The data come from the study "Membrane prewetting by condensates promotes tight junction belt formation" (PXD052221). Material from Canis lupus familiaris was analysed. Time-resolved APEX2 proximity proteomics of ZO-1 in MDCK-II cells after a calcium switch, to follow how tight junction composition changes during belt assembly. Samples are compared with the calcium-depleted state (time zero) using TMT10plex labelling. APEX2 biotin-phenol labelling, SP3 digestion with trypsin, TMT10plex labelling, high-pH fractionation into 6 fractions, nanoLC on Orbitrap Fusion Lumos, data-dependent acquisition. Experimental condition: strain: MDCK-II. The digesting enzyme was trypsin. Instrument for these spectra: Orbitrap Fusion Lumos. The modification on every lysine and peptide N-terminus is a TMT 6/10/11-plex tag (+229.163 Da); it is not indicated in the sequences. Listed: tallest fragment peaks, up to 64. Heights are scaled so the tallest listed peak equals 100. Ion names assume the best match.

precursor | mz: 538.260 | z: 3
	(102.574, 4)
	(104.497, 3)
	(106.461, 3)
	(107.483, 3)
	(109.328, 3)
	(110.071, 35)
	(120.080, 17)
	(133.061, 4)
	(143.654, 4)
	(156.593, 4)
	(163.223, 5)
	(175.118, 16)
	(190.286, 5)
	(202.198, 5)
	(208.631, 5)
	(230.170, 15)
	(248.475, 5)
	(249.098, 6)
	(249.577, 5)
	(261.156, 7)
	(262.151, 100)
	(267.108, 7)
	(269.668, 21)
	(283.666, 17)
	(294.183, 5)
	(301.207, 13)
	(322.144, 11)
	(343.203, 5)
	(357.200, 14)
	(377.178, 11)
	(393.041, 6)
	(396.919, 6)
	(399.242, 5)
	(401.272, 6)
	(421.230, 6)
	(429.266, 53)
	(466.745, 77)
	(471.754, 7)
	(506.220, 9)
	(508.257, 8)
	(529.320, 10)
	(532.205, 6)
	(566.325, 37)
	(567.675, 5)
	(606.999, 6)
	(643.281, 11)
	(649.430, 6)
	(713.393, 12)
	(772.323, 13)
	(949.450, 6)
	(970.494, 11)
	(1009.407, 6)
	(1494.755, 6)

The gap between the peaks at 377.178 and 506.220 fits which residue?
Measured gap 129.042 versus residue mass 129.043: a match to glutamate (E).

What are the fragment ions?
110.071 is imm H, 120.080 is imm F, 175.118 is y1+, 230.170 is cleaved tag, 249.098 is internal-EH-H2O, 262.151 is y2+, 267.108 is internal-EH, 283.666 is b3++, 301.207 is b1+, 322.144 is y5++, 357.200 is b4++, 377.178 is y3+, 401.272 is a2+, 421.230 is b5++, 429.266 is b2+, 506.220 is y4+, 566.325 is b3+, 643.281 is y5+, 713.393 is b4+, 772.323 is y6+, 970.494 is b6+

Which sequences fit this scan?
AQHFQEHEN[Deamidated]SR
Posterior probability: 99%
Not ruled out: none found

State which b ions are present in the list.
b1, b2, b3, b4, b5 and b6.

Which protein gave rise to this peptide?
Propionyl-CoA carboxylase alpha chain, mitochondrial (PCCA, A0A8C0MKC7), residues 540 to 550; the same sequence is also encoded elsewhere (other genes: 3).

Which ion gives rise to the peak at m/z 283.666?
m/z 283.666 is due to b3++, that is, the first 3 residues (AQH), charge 2+.